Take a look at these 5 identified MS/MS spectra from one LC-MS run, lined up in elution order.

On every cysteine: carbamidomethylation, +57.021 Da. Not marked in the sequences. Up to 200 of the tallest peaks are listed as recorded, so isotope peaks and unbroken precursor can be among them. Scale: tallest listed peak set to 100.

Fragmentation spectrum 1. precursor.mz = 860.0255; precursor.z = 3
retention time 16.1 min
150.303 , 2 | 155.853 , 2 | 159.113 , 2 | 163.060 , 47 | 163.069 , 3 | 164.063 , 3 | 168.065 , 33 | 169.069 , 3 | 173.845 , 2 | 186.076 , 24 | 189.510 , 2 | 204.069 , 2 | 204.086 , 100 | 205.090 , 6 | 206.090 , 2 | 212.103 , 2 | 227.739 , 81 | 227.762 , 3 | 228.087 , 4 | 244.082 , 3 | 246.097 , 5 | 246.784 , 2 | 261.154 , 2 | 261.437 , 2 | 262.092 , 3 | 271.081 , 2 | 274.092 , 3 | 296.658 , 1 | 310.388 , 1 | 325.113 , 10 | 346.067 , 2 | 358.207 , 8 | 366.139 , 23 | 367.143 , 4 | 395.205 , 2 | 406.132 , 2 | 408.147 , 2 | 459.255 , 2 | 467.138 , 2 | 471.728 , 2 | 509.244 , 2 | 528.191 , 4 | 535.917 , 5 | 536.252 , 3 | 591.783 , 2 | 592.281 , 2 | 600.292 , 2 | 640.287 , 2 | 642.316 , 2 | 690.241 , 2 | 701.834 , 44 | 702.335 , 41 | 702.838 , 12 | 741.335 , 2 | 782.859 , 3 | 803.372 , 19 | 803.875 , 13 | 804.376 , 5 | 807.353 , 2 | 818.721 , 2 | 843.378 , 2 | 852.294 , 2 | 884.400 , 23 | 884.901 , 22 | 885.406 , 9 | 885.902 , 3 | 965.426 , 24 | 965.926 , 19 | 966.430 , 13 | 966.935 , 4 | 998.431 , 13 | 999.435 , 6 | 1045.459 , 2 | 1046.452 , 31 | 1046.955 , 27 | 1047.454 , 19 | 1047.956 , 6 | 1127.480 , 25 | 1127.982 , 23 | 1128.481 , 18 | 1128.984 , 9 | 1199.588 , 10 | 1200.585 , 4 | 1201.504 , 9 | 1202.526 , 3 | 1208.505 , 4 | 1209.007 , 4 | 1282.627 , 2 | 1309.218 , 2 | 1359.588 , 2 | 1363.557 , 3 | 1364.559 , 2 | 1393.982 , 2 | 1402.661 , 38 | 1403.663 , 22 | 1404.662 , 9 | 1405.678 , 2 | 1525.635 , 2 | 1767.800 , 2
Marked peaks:
261.15 y2 +NK
358.21 y3 +P
459.26 y4 +T
471.73 y8++
395.21 b4
509.24 b5 +N
640.29 b6 +M
741.34 b7 +T
159.11 a2
168.07 HexNAc-2H2O
186.08 HexNAc-H2O
204.09 HexNAc
366.14 HexHexNAc
528.19 Hex2HexNAc
535.92 Y2+++
600.29 Y0++
701.83 Y1++
803.37 Y2++
884.40 Y3++
965.43 Y4++
1046.45 Y5++
1199.59 Y0
1402.66 Y1
1767.80 Y3
212.10 internal PN
169.07 HexNAc-2H2O isotope
205.09 HexNAc isotope
367.14 HexHexNAc isotope
536.25 Y2+++ isotope
702.34 Y1++ isotope
702.84 Y1++ 2nd isotope
803.88 Y2++ isotope
804.38 Y2++ 2nd isotope
884.90 Y3++ isotope
885.41 Y3++ 2nd isotope
885.90 Y3++ 3rd isotope
965.93 Y4++ isotope
966.43 Y4++ 2nd isotope
966.94 Y4++ 3rd isotope
1046.96 Y5++ isotope
1047.45 Y5++ 2nd isotope
1047.96 Y5++ 3rd isotope
1200.59 Y0 isotope
1403.66 Y1 isotope
1404.66 Y1 2nd isotope
Peptide: SVAHN(HexNAc2Hex6)MTTPNK
Chance of being right: 90%
Modified residues: an N-glycan of composition HexNAc2Hex6 on N5 | Calculated monoisotopic mass: 2577.0521 Da | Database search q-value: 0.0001 | Observed mass: 2577.055 Da | Residues the ladder does not order: S1-A3, N10-K11

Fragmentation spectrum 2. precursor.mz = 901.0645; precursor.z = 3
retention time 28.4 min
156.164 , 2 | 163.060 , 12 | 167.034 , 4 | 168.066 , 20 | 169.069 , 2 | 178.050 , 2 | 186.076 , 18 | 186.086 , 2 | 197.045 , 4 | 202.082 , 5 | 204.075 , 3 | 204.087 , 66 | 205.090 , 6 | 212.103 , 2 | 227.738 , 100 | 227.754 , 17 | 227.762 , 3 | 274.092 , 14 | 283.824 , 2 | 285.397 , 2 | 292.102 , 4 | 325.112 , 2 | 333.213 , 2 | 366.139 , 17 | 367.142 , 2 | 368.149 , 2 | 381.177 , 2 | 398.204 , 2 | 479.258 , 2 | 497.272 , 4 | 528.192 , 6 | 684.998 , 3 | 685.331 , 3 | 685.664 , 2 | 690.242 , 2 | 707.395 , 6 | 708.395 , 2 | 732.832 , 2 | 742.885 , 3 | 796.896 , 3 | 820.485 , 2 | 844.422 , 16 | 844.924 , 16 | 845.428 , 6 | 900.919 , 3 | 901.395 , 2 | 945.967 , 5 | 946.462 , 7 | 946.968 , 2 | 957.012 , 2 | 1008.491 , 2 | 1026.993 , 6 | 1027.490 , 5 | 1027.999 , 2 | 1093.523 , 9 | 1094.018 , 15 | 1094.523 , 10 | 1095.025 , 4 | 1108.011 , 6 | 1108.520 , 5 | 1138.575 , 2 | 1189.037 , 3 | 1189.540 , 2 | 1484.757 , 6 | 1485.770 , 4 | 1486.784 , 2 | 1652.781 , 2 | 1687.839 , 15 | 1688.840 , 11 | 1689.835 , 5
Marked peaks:
333.21 y3 +SVK
707.40 y7
820.49 y8 +I
202.08 b2 +SN
168.07 HexNAc-2H2O
186.08 HexNAc-H2O
204.09 HexNAc
366.14 HexHexNAc
528.19 Hex2HexNAc
685.00 Y3+++
742.89 Y0++
844.42 Y1++
945.97 Y2++
1026.99 Y3++
1108.01 Y4++
1189.04 Y5++
1484.76 Y0
1687.84 Y1
169.07 HexNAc-2H2O isotope
205.09 HexNAc isotope
367.14 HexHexNAc isotope
685.33 Y3+++ isotope
685.66 Y3+++ 2nd isotope
708.40 y7 isotope
844.92 Y1++ isotope
845.43 Y1++ 2nd isotope
946.46 Y2++ isotope
946.97 Y2++ 2nd isotope
1027.49 Y3++ isotope
1028.00 Y3++ 2nd isotope
1108.52 Y4++ isotope
1189.54 Y5++ isotope
1485.77 Y0 isotope
1486.78 Y0 2nd isotope
1688.84 Y1 isotope
1689.84 Y1 2nd isotope
Peptide: SNVSYNISSTVSVK with an N-glycan of about 1216 Da, composition not settled
Chance of being right: 90%
Observed mass: 2700.172 Da

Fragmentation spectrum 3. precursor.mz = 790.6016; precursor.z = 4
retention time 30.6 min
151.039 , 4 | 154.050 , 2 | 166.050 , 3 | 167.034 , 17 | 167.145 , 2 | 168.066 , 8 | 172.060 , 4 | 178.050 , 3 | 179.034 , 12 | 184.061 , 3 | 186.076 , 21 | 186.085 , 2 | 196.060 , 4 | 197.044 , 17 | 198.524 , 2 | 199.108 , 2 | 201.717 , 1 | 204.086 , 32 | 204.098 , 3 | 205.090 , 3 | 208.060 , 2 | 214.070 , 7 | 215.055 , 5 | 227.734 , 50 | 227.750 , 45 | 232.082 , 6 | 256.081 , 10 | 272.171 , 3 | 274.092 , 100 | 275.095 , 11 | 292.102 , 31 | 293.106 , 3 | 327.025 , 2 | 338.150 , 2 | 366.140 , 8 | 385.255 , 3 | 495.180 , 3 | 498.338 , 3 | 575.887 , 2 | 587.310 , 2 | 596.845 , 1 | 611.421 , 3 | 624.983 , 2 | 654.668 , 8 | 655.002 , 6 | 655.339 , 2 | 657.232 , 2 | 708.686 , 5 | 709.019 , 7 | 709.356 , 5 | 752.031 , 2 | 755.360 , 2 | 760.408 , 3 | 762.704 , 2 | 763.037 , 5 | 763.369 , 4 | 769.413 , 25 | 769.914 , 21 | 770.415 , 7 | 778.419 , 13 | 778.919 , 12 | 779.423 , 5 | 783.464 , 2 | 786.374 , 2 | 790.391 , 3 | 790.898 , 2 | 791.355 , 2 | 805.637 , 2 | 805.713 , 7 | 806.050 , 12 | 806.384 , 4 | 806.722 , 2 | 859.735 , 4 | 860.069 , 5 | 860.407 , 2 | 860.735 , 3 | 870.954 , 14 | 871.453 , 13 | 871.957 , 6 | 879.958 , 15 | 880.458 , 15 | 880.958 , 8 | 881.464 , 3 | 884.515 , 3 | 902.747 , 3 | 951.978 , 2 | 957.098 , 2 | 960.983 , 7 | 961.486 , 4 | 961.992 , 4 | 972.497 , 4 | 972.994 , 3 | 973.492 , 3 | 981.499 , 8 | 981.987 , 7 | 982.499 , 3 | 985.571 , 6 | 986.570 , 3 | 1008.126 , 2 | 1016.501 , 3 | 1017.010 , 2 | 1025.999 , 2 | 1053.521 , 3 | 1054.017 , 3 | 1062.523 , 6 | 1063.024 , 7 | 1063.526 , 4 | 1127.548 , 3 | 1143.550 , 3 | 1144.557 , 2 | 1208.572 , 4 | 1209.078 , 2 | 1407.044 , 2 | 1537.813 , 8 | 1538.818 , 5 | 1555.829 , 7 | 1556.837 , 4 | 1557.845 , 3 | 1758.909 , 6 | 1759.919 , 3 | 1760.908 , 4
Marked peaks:
272.17 y2 +PR
385.26 y3 +L
498.34 y4 +I
611.42 y5 +I
783.46 y7 +GD
884.52 y8 +T
985.57 y9 +T
755.36 b7-H2O
199.11 a2
168.07 HexNAc-2H2O
186.08 HexNAc-H2O
204.09 HexNAc
274.09 NeuAc-H2O
292.10 NeuAc
366.14 HexHexNAc
657.23 HexHexNAcNeuAc
778.42 Y0++
879.96 Y1++
1555.83 Y0
1758.91 Y1
205.09 HexNAc isotope
275.10 NeuAc-H2O isotope
293.11 NeuAc isotope
778.92 Y0++ isotope
779.42 Y0++ 2nd isotope
880.46 Y1++ isotope
880.96 Y1++ 2nd isotope
881.46 Y1++ 3rd isotope
986.57 y9 isotope
1556.84 Y0 isotope
1557.85 Y0 2nd isotope
1759.92 Y1 isotope
1760.91 Y1 2nd isotope
Peptide: EPSEKTTGDIILPR with O-linked sugar of composition HexNAc2Hex2NeuAc3 (+1603.551 Da) (unlocalised)
Chance of being right: 90%
Observed mass: 3158.377 Da

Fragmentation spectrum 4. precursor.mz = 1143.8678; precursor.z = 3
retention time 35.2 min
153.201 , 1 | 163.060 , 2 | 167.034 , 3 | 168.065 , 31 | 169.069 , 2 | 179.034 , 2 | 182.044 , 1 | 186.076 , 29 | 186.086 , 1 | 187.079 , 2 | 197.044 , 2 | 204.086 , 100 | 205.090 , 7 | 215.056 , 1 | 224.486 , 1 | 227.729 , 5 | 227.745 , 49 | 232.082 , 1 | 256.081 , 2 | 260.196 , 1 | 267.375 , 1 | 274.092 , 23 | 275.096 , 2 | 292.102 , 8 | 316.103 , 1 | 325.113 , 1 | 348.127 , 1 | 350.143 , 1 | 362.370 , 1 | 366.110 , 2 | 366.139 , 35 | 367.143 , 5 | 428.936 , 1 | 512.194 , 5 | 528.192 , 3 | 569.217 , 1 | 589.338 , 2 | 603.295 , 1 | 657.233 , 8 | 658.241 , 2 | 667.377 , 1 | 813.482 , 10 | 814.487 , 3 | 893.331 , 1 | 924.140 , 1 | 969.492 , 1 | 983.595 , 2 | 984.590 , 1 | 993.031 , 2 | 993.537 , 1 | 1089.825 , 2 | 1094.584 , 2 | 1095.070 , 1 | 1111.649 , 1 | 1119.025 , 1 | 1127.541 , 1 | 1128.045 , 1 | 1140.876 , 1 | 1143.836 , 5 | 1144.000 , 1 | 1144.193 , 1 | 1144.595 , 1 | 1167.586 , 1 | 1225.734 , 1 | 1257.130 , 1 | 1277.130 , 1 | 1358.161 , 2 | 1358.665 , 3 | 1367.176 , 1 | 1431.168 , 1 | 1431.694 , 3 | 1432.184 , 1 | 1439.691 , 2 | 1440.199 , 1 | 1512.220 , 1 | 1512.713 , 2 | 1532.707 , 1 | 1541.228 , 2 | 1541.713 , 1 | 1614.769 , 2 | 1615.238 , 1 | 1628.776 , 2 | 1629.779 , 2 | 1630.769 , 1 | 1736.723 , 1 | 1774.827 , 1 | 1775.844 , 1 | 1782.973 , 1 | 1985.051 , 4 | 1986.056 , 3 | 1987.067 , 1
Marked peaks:
260.20 y2 +IK
813.48 y9
983.60 y11 +GI
1111.65 y12 +Q
969.49 b9
168.07 HexNAc-2H2O
186.08 HexNAc-H2O
204.09 HexNAc
366.14 HexHexNAc
512.19 HexHexNAcFuc
528.19 Hex2HexNAc
993.03 Y1++
1094.58 Y2++
1167.59 Y2+Fuc++
1985.05 Y1
186.09 internal QG
169.07 HexNAc-2H2O isotope
187.08 HexNAc-H2O isotope
205.09 HexNAc isotope
367.14 HexHexNAc isotope
814.49 y9 isotope
993.54 Y1++ isotope
1986.06 Y1 isotope
1987.07 Y1 2nd isotope
Peptide: NNVTEIQGIPGAASGLIK with an N-glycan of about 1648 Da, composition not settled
Chance of being right: 90%
Observed mass: 3428.582 Da

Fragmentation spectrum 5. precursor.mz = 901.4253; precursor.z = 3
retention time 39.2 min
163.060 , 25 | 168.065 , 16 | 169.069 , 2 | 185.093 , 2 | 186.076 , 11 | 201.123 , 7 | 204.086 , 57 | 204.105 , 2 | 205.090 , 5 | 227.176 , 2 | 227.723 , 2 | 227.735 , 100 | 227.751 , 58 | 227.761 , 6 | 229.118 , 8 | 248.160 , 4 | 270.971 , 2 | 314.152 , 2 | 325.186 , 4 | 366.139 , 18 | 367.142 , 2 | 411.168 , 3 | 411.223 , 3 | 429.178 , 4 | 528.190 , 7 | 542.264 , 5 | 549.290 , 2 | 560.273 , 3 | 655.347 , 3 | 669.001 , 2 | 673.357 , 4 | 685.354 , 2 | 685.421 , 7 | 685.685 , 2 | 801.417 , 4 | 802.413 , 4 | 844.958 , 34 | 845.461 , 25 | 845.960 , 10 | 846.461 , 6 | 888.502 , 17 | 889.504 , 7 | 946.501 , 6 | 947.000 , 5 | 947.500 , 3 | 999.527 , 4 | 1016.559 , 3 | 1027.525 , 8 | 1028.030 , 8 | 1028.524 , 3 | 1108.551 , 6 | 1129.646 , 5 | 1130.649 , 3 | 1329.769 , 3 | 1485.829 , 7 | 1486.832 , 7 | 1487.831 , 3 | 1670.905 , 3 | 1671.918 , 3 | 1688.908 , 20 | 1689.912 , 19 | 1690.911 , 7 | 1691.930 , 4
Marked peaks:
248.16 y2 +TK
685.42 y6
229.12 b2 +EV
560.27 b5 +MSL
673.36 b6 +L
801.42 b7 +Q
429.18 b4-H2O
542.26 b5-H2O
655.35 b6-H2O
201.12 a2
168.07 HexNAc-2H2O
186.08 HexNAc-H2O
204.09 HexNAc
366.14 HexHexNAc
528.19 Hex2HexNAc
685.35 Y3+++
844.96 Y1++
946.50 Y2++
1027.53 Y3++
1485.83 Y0
1688.91 Y1
227.18 internal LL
325.19 internal PLN
169.07 HexNAc-2H2O isotope
205.09 HexNAc isotope
367.14 HexHexNAc isotope
685.69 Y3+++ isotope
802.41 b7 isotope
845.46 Y1++ isotope
845.96 Y1++ 2nd isotope
846.46 Y1++ 3rd isotope
947.00 Y2++ isotope
947.50 Y2++ 2nd isotope
1028.03 Y3++ isotope
1028.52 Y3++ 2nd isotope
1486.83 Y0 isotope
1487.83 Y0 2nd isotope
1689.91 Y1 isotope
1690.91 Y1 2nd isotope
Peptide: EVMSLLQPLN(HexNAc2Hex5)ITK
Chance of being right: 90%
Modified residues: an N-glycan of composition HexNAc2Hex5 on N10 | Calculated monoisotopic mass: 2701.2501 Da | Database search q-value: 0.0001 | Observed mass: 2701.254 Da | Residues the ladder does not order: E1-V2, M3-L5, P8-I11, T12-K13

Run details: Digest: trypsin. Tandem mass spectra were obtained by HCD.